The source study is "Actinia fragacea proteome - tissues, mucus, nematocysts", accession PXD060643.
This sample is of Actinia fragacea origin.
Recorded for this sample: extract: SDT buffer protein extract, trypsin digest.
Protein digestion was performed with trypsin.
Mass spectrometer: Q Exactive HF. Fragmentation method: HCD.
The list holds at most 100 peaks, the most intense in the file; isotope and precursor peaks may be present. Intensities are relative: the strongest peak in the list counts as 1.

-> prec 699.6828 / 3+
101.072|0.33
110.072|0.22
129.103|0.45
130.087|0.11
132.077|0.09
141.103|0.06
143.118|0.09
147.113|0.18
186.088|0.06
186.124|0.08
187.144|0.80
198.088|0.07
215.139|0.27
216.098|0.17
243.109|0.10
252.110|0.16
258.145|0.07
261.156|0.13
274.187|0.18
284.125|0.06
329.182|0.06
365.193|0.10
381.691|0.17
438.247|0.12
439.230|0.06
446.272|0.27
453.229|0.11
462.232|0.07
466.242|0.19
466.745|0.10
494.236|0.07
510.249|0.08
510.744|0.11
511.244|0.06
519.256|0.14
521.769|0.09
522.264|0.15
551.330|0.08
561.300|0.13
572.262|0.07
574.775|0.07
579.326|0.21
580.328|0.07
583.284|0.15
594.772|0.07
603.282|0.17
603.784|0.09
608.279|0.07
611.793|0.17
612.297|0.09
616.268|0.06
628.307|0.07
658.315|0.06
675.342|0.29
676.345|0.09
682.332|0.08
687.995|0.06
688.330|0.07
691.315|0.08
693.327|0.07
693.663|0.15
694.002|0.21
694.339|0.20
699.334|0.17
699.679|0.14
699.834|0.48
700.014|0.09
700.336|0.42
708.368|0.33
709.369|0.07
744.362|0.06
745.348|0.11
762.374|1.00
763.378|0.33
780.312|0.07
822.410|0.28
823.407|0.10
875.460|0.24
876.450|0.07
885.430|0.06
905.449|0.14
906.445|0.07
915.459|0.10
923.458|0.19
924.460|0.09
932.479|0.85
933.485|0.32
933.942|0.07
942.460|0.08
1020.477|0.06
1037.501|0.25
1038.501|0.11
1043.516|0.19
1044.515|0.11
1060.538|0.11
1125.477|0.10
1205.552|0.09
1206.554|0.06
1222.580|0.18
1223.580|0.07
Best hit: TINHLENTNQGLSNDK(cam)NK (good, 90%)
Modified residues: carbamidomethylation on K16
Precursor mass error: +0.9 ppm
Cleavages seen: 16 of 17
Order taken from the database: T1-I2
Fragment assignments: 101.072 -> Imm-Q, 110.072 -> Imm-H, 129.103 -> y1-18, 130.087 -> y1-17, 147.113 -> y1, 186.088 -> QG internal, 187.144 -> a2, 198.088 -> NT-18 internal, 215.139 -> b2, 216.098 -> NT internal, 243.109 -> NQ internal, 252.110 -> NH internal, 258.145 -> GLS internal, 261.156 -> y2, 329.182 -> b3, 365.193 -> INH internal, 381.691 -> y6^2, 438.247 -> a4, 446.272 -> y3, 453.229 -> b8-18^2, 462.232 -> b8^2, 466.242 -> b4, 494.236 -> NHLE internal, 510.249 -> b9-18^2, 510.744 -> b9-17^2, 511.244 -> b9-17^2 M+1, 519.256 -> b9^2, 521.769 -> y9-18^2, 522.264 -> y9-17^2, 551.330 -> a5, 561.300 -> y4, 574.775 -> b10-17^2, 579.326 -> b5, 580.328 -> b5 M+1, 583.284 -> b10^2, 603.282 -> b11-17^2, 603.784 -> b11-17^2 M+1, 611.793 -> b11^2, 612.297 -> b11^2 M+1, 628.307 -> y16^3, 658.315 -> y5-17, 675.342 -> y5, 676.345 -> y5 M+1, 694.002 -> parent-17^3, 694.339 -> parent-17^3 M+1, 699.679 -> parent^3, 700.014 -> parent^3 M+1, 708.368 -> b6, 709.369 -> b6 M+1, 744.362 -> y6-18, 745.348 -> y6-17, 762.374 -> y6, 763.378 -> y6 M+1, 822.410 -> b7, 823.407 -> b7 M+1, 875.460 -> y7, 905.449 -> b8-18, 906.445 -> b8-18 M+1, 915.459 -> y8-17, 923.458 -> b8, 924.460 -> b8 M+1, 932.479 -> y8, 933.485 -> y8 M+1, 1020.477 -> b9-17, 1037.501 -> b9, 1038.501 -> b9 M+1, 1043.516 -> y9-17, 1044.515 -> y9-17 M+1, 1060.538 -> y9, 1205.552 -> b11-17, 1206.554 -> b11-17 M+1, 1222.580 -> b11, 1223.580 -> b11 M+1